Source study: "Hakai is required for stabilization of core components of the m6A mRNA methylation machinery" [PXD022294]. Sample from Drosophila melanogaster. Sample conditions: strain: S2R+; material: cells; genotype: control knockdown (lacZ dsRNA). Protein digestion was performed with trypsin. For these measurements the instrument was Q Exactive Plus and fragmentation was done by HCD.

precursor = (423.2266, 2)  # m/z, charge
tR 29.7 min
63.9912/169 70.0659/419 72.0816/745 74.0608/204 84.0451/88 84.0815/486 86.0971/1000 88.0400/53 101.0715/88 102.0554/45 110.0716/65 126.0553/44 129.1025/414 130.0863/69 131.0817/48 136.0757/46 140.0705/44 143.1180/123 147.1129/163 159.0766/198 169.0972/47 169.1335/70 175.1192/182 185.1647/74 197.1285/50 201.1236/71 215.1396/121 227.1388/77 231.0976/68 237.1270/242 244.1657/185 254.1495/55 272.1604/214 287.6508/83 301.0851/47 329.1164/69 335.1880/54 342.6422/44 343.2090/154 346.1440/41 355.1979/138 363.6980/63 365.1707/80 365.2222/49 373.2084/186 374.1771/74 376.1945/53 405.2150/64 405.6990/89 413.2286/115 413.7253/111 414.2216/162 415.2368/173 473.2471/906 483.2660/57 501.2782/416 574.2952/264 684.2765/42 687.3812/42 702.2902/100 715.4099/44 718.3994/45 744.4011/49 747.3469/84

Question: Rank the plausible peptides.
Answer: TGLTPGGSR (0.99)

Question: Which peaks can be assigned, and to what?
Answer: imm(P) (70.0659), a1 (74.0608), imm(L/I) (86.0971), a2 (131.0817), b2 (159.0766), y1 (175.1192), internal-LT-18 (197.1285), internal-LT (215.1396), y5^2 (237.1270), a3 (244.1657), b3-18 (254.1495), b3 (272.1604), y6^2 (287.6508), y7-18^2 (335.1880), b4-18 (355.1979), y8-18^2 (363.6980), b4 (373.2084), y4 (376.1945), precursor-18^2 (414.2216), y5 (473.2471), y6 (574.2952), y7 (687.3812), y8 (744.4011)

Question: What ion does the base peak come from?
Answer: mz=86.0971; ion=imm(L/I); description=the immonium ion of leucine or isoleucine

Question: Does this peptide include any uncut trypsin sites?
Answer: No.

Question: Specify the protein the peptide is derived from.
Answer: Short stop, isoform H (shot, A1Z9J3), residues 8637 to 8645.